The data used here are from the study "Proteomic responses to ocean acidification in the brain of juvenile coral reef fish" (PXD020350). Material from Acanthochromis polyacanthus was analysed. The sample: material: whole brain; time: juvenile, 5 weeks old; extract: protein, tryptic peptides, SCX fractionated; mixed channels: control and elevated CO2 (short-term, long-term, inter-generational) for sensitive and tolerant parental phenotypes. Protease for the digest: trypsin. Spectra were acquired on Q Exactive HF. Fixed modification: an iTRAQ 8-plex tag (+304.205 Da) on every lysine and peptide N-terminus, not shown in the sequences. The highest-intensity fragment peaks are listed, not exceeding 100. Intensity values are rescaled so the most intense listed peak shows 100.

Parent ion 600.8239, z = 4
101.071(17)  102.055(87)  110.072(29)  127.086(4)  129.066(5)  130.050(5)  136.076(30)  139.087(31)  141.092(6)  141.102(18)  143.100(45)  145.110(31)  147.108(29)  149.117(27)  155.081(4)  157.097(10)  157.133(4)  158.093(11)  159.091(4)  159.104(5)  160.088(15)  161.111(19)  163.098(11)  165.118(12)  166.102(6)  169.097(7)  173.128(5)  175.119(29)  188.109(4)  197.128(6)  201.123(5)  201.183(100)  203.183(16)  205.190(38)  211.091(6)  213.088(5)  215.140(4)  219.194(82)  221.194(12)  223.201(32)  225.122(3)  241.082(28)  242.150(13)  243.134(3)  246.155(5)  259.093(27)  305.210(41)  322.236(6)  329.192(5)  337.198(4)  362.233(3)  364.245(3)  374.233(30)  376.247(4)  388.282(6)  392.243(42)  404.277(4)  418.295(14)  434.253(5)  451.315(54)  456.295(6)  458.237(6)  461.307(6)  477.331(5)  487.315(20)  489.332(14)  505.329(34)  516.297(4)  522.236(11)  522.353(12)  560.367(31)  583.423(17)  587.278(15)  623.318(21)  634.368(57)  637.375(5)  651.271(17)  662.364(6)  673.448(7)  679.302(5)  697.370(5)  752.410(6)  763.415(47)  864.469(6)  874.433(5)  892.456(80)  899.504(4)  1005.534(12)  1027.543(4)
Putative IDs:
1. SLEEEIQALKEEM(+15.99)AR, probability 90%
Mods: oxidation on M13; Formula: C88[13C]14H174N26[15N]2O35S; Calculated monoisotopic mass: 2399.2827 Da; Error: -6.8 ppm; Residues whose order the peaks leave open: Q7-K10, E12-M13
Peaks accounted for:
- imm. Q, 101.071
- imm. E, 102.055
- y(1)-17, 158.093
- y(1), 175.119
- y(2), 246.155
- intact tag, 305.210
- y(3)-64, 329.192
- a(1), 364.245
- b(1), 392.243
- y(4)-64, 458.237
- a(2), 477.331
- b(2)-18, 487.315
- b(2), 505.329
- y(4), 522.236
- y(5)-64, 587.278
- b(3), 634.368
- y(5), 651.271
- b(4), 763.415
- b(5)-18, 874.433
- b(5), 892.456
- b(6), 1005.534